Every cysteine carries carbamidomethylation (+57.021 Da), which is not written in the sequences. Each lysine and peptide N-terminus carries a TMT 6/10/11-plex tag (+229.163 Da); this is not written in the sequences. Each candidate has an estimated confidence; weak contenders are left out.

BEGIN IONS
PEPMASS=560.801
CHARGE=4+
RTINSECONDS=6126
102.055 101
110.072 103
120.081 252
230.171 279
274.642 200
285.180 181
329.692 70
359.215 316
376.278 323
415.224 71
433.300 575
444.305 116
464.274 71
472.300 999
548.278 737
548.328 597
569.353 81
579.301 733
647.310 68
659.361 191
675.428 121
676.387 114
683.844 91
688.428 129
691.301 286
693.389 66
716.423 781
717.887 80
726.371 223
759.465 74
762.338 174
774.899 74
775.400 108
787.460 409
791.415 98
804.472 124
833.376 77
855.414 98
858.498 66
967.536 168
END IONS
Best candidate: SFDFEPLAHYEIGEK (0.95)
Elemental formula: C99[13C]8H156N20[15N]2O30; Monoisotopic mass: 2239.1567 Da; Matched intensity: 28%; Cleavages seen: 8 of 14; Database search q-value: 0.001; Protein match: Serine--tRNA ligase (serS, B8FXX3); Position in protein: 131-145
Identified fragments:
102.055 imm(E)
110.072 imm(H)
120.081 imm(F)
230.171 whole tag
376.278 y1
464.274 b2
579.301 b3
675.428 y4
693.389 y10^2
726.371 b4
804.472 y5
855.414 b5
967.536 y6

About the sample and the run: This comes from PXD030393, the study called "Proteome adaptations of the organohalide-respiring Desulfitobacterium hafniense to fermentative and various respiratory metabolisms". The sample comes from Desulfitobacterium hafniense DCB-2. Recorded for this sample: strain: DCB-2; material: cells; extract: OFF-Gel peptide fraction; fraction: 02. Enzymatic digestion was performed using trypsin. Fragmentation by HCD; spectra measured on Orbitrap Fusion Lumos.